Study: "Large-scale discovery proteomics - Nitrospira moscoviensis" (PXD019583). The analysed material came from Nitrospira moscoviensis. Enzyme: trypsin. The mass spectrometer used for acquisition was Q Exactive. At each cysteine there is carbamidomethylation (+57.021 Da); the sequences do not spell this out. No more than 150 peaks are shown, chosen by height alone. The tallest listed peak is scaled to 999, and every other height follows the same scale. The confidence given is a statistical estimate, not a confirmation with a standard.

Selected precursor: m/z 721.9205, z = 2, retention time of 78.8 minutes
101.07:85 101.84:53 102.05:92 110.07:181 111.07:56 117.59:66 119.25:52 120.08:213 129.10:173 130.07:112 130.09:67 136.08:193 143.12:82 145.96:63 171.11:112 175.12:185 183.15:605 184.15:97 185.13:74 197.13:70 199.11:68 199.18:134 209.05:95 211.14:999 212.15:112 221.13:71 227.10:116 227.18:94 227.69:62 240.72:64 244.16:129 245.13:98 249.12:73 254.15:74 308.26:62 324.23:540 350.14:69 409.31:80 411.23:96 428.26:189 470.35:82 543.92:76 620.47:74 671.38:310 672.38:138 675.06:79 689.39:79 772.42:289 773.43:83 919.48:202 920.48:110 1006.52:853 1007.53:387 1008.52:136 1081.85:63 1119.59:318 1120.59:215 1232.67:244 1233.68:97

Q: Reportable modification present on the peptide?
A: No, none to report.

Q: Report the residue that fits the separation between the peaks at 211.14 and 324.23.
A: The spacing of 113.09 matches leucine or isoleucine (L/I), whose residue mass is 113.08.

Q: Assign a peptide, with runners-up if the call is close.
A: LPLISFTGSVPVGR
Match probability: 99%

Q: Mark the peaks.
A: 211.14 = b2 | 1006.52 = y10 | 183.15 = a2 | 324.23 = b3 | 1007.53 = y10+i | 671.38 = y7 | 772.42 = y8 | 120.08 = imm. F | 919.48 = y9 | 428.26 = y4 | 175.12 = y1 | 1008.52 = y10+2i | 199.18 = LI-CO internal | 212.15 = b2+i | 920.48 = y9+i | 184.15 = a2+i | 411.23 = y4-NH3 | 227.18 = LI internal | 254.15 = PVG internal | 249.12 = FT internal | 221.13 = FT-CO internal | 197.13 = VP internal

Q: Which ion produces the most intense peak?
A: The peak at m/z 211.14 is the ion b2, which here means the first 2 residues (LP), charge 1+.

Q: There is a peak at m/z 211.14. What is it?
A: The peak at m/z 211.14 belongs to b2, i.e. the first 2 residues (LP), charge 1+.